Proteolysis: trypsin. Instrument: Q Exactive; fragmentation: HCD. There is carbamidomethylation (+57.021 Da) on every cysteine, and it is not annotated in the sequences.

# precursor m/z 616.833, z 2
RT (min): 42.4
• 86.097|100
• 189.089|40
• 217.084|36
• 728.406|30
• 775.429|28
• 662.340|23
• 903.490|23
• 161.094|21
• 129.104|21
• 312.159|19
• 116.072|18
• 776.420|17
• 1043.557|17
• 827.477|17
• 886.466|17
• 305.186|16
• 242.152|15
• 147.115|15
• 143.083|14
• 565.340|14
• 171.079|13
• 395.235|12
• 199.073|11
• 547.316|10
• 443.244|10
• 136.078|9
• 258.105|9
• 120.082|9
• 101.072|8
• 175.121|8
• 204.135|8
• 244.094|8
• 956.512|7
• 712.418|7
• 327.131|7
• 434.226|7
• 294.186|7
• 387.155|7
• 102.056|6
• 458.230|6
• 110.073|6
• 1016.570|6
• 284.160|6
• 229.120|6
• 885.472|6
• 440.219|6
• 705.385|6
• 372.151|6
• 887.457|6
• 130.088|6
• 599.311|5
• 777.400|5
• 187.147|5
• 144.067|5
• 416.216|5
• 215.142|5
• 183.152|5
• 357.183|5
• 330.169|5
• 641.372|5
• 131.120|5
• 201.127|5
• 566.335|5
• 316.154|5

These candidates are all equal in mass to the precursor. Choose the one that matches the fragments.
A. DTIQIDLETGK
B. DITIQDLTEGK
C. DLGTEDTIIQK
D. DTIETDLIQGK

Candidate A. Per candidate, the matched b and y ions number 12 for A, 9 for B, 2 for C and 6 for D.

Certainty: near certain
Fragment matches: 86.097 = Imm-L/I, 101.072 = Imm-Q, 102.056 = Imm-E, 129.104 = y1-H2O+, 130.088 = y1-NH3+, 147.115 = y1+, 187.147 = internal TI-CO, 189.089 = a2+, 199.073 = b2-H2O+, 201.127 = internal ID-CO, 204.135 = y2+, 215.142 = internal TI, 217.084 = b2+, 229.120 = internal ID, 242.152 = internal IQ, 305.186 = y3+, 312.159 = b3-H2O+, 330.169 = b3+, 357.183 = internal QID, 416.216 = y4-H2O+, 434.226 = y4+, 440.219 = b4-H2O+, 443.244 = y8-H2O++, 458.230 = b4+, 547.316 = y5+, 662.340 = y6+, 775.429 = y7+, 885.472 = y8-H2O+, 886.466 = y8-NH3+, 903.490 = y8+, 1016.570 = y9+